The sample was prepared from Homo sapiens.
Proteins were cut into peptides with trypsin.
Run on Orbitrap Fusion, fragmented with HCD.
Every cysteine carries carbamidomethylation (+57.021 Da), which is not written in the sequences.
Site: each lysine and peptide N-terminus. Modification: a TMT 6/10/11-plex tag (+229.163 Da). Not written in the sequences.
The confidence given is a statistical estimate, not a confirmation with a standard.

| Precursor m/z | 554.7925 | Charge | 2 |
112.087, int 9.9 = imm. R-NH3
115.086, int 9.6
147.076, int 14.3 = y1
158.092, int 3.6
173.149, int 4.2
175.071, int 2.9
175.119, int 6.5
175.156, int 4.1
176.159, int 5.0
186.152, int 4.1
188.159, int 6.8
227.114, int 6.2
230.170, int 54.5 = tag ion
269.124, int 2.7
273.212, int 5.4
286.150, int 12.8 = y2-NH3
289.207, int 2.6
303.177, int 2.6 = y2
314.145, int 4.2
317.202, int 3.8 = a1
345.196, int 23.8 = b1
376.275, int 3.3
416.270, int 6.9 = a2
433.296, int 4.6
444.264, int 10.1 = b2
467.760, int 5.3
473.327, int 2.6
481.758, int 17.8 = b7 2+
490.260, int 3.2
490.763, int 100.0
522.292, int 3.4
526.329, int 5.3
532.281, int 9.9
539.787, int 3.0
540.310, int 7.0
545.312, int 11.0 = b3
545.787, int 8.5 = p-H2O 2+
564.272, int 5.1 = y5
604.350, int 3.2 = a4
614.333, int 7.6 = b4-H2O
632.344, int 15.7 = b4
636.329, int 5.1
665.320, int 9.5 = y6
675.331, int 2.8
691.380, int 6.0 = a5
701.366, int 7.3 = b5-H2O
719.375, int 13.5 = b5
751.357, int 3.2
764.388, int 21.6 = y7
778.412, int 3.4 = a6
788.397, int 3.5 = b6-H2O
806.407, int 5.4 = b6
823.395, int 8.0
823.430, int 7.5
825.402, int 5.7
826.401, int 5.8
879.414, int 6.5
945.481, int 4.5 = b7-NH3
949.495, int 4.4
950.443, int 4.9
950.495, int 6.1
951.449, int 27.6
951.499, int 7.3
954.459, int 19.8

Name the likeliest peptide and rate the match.
DVTSSSRQ
Estimated confidence: 99%

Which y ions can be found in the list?
y1, y2, y5, y6 and y7.